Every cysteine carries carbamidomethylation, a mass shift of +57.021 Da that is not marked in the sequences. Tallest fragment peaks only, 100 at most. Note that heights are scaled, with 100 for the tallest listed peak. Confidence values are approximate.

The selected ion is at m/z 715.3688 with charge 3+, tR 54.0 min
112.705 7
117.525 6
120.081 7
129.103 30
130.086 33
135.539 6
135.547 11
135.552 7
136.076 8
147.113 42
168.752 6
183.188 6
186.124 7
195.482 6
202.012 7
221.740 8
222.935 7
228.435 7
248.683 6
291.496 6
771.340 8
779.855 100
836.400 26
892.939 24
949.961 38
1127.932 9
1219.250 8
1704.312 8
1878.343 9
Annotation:
- y1 +K, 147.113
- b12^2+, 779.855
- b13^2+ +L, 836.400
- b14^2+ +L, 892.939
- b15^2+ +N, 949.961
- y1-18, 129.103
- y1-17, 130.086
- b12-17^2+, 771.340
- immonium Y, 136.076
First choice: EEMARHLREYQDLLNVK
Conf.: 90%
Other possibilities: none
Modified residues: none
Calculated mass: 2143.0844 Da
Error: +0.1 ppm
Matched intensity: 68%
Bonds covered: 5 of 16
From protein: Vimentin (Vim, P20152)
Protein positions: 374-390
Species: Mus musculus
Residues whose order the peaks leave open: E1-D12

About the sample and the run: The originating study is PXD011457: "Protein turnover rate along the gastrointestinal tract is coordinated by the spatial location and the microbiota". The sample derives from Mus musculus. The study measures protein turnover and expression of intestinal epithelial cell proteins in mice by in vivo stable isotope labelling over time. Five intestinal segments are compared, and germ-free mice are compared with conventionally raised mice. The sample: fraction: SAX fraction pH 3. Proteins were cut into peptides with trypsin. Fragmentation was carried out by HCD.